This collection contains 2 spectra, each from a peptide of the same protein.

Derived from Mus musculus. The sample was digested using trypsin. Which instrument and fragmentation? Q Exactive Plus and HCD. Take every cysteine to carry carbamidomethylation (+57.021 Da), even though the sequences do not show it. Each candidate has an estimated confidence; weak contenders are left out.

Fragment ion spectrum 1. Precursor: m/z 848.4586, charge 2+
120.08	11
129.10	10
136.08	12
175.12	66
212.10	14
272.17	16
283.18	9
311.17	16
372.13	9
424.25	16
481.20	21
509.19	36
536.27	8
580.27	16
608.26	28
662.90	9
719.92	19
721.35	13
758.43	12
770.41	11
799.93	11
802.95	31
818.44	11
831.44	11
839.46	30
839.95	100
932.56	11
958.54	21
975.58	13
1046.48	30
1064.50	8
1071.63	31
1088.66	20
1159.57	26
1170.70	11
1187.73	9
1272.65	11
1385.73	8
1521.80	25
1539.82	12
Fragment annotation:
120.08 → immonium F
175.12 → y1
372.13 → b3
481.20 → a4
509.19 → b4
580.27 → a5
608.26 → b5
662.90 → y11^2
719.92 → y12^2
721.35 → b6
758.43 → y6-NH3
799.93 → y13^2
839.46 → p-H2O^2
839.95 → p-NH3^2
958.54 → y8-NH3
975.58 → y8
1071.63 → y9-NH3
1088.66 → y9
1170.70 → y10-NH3
1187.73 → y10
1521.80 → b13
Likeliest peptide: PCNHVLSLSFPIRR, probability 0.99

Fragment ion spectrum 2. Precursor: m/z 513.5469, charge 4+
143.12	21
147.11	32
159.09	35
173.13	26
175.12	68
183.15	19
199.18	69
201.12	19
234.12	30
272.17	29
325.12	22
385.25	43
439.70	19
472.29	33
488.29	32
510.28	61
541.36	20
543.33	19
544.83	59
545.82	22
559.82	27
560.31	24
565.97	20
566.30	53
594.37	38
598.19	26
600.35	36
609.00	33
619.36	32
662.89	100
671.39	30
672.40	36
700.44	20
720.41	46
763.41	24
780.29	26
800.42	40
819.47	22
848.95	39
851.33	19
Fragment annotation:
173.13 → int(LS-CO)
175.12 → y1
199.18 → a2
201.12 → int(LS)
488.29 → y8^2
541.36 → y4
544.83 → y9^2
566.30 → y14^3
594.37 → y10^2
609.00 → y15^3
662.89 → y11^2
720.41 → y12^2
800.42 → y13^2
848.95 → y14^2
Likeliest peptide: IIKPCN[Deamidated]HVLSLSFPIRR, probability 0.99

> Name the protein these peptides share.
Glutamate dehydrogenase 1, mitochondrial (Glud1, P26443).

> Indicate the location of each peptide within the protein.
IIKPCNHVLSLSFPIRR (108-124), PCNHVLSLSFPIRR (111-124).

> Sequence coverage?
Coverage = 17/558 residues = 3%.